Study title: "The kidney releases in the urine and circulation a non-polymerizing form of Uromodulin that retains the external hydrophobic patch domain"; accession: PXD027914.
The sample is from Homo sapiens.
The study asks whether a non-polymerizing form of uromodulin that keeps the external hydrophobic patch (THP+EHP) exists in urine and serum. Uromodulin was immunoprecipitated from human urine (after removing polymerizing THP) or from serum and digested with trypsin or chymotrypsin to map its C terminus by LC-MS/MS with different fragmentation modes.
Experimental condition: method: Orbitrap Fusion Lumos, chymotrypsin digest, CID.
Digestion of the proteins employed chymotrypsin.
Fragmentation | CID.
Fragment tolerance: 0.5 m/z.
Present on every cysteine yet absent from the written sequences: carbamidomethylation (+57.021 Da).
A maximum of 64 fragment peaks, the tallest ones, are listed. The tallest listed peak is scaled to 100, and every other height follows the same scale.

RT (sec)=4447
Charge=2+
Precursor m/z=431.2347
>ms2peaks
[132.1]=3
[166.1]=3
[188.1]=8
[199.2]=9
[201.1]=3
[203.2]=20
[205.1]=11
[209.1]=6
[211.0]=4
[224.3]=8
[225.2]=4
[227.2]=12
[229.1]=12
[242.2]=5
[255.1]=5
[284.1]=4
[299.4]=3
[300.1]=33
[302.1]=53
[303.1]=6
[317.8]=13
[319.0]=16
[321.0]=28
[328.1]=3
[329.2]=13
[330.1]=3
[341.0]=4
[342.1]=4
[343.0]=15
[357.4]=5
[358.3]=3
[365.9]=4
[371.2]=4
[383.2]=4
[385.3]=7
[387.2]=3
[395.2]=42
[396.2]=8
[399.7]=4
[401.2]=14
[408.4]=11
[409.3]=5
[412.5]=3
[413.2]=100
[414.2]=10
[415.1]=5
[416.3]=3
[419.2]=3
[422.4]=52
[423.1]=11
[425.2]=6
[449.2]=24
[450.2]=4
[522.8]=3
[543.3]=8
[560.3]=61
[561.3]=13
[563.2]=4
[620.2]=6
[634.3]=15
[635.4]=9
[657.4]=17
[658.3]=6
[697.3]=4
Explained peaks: 205.1 = y1+, 242.2 = b2+, 284.1 = y2-H2O+, 302.1 = y2+, 329.2 = b6++, 395.2 = b4-H2O+, 396.2 = b4-H2O+ isotope, 413.2 = b4+, 414.2 = b4+ isotope, 422.4 = precursor-H2O++, 449.2 = y3+, 450.2 = y3+ isotope, 543.3 = b5-NH3+, 560.3 = b5+, 561.3 = b5+ isotope, 563.2 = y4+, 620.2 = y5+, 657.4 = b6+, 658.3 = b6+ isotope
Likeliest peptide: KLGNFPW (prob. 95%)
Modified residues: none | Elemental formula: C43H60N10O9 | Bonds covered: 5 of 6 | Termini: one end was not made by the enzyme | Stretches of unproven order: K1-L2